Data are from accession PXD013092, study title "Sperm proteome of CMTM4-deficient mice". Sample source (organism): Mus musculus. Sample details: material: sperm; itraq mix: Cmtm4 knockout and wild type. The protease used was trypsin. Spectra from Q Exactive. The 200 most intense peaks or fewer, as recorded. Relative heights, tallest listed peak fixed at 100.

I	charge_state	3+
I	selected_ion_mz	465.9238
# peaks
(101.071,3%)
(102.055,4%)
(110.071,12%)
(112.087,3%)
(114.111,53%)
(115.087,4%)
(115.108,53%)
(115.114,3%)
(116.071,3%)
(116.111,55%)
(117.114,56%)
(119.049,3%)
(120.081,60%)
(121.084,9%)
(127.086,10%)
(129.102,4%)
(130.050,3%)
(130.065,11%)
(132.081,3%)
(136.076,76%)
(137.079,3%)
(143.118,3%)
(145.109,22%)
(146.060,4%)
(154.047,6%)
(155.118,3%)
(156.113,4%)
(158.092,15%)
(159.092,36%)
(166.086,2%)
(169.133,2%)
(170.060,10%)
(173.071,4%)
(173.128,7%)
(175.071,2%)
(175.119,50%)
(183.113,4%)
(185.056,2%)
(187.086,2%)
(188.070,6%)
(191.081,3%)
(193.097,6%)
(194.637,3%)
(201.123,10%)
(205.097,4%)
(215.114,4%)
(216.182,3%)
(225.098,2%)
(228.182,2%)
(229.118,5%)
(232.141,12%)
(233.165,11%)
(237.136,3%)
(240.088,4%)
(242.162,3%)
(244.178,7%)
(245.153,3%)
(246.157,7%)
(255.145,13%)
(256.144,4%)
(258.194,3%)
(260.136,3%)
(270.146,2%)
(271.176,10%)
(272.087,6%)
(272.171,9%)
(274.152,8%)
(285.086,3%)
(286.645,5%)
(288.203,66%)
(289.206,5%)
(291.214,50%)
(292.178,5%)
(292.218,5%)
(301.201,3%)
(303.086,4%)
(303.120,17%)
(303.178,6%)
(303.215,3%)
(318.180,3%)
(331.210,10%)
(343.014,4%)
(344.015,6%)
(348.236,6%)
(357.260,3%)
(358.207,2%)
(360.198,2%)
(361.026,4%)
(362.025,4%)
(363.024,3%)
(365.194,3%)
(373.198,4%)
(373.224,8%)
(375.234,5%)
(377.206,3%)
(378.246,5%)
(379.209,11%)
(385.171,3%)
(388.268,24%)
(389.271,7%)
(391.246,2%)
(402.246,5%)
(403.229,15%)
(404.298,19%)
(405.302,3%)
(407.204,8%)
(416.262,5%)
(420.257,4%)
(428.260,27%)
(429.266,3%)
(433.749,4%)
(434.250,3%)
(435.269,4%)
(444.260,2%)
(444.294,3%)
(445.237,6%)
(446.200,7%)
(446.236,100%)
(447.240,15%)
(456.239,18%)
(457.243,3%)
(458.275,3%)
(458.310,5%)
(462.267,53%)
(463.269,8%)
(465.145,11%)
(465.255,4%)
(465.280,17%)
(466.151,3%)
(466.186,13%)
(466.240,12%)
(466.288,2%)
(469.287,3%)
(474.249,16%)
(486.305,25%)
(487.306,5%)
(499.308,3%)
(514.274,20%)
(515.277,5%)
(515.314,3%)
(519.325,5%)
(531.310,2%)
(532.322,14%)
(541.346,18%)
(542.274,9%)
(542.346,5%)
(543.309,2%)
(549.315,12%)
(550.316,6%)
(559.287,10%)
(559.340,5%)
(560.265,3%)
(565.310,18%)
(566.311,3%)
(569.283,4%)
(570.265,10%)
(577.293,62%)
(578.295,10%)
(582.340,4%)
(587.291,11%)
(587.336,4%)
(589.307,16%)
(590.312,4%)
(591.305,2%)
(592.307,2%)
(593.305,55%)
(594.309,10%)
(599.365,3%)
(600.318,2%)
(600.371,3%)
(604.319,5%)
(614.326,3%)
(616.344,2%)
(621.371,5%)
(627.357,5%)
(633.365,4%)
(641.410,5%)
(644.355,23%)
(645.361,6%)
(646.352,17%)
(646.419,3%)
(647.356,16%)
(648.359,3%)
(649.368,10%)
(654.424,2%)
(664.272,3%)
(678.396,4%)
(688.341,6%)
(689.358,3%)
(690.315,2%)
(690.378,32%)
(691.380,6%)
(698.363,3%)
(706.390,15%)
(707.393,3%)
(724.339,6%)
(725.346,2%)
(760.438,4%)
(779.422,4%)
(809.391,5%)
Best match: (itraq4)-SVDFLLDSSLR (almost certain, 99%)
Modifications: an iTRAQ 4-plex tag on the N-terminus; Formula: C59[13C]3H102N15[15N]O20; Mass error: -2.3 ppm; Explained intensity: 44%; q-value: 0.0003; Protein match: Mitochondrial fission process protein 1 (Mtfp1, Q9CRB8); Species: Mus musculus; Order not shown by the fragments: none
Assigned peaks: 446.236 b3, 288.203 y2, 577.293 y5, 120.081 imm(F), 117.114 reporter ion, 593.305 b4, 116.111 reporter ion, 115.108 reporter ion, 114.111 reporter ion, 462.267 y4, 175.119 y1, 690.378 y6, 145.109 tag ion, 565.310 a4, 447.240 b3 M+1, 706.390 b5, 158.092 y1-NH3, 232.141 b1, 578.295 y5 M+1, 594.309 b4 M+1, 559.287 y5-H2O, 271.176 y2-NH3, 331.210 b2, 121.084 imm(F) M+1, 463.269 y4 M+1, 445.237 y4-NH3, 691.380 y6 M+1, 375.234 y3, 289.206 y2 M+1, 678.396 a5, 560.265 y5-NH3, 707.393 b5 M+1, 112.087 imm(R-NH3), 115.114 reporter ion, 566.311 a4 M+1, 303.215 a2, 444.260 y4-H2O, 358.207 y3-NH3